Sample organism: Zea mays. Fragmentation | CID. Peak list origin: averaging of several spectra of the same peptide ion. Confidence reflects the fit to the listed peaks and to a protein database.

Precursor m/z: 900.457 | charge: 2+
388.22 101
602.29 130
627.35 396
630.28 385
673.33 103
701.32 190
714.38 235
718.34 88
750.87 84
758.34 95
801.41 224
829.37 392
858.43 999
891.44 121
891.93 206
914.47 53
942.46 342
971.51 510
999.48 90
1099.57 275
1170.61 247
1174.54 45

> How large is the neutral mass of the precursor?
1798.899 Da, the result of (m/z minus 1.00728) times 2.

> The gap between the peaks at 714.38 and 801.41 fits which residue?
The interval measures 87.03 and matches serine (S), residue mass 87.03.

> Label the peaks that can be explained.
388.22 y4, 602.29 a6, 627.35 y7, 630.28 b6, 673.33 a7, 701.32 b7, 714.38 y8, 750.87 y16++, 801.41 y9, 829.37 b8, 858.43 y10, 891.44 p-H2O++, 891.93 p-NH3++, 914.47 a9, 942.46 b9, 971.51 y11, 999.48 b10, 1099.57 y12, 1170.61 y13

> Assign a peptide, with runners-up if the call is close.
LADC(cam)GLAQLGSSPAAAAAR
How sure: 99%

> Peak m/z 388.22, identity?
Identity of m/z 388.22: y4 - the last 4 residues (AAAR), charge 1+.

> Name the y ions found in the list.
y4, y7, y8, y9, y10, y11, y12, y13 and y16.

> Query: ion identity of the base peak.
The identity of the m/z 858.43 peak is y10: the last 10 residues (GSSPAAAAAR), charge 1+.

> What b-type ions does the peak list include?
b6, b7, b8, b9 and b10.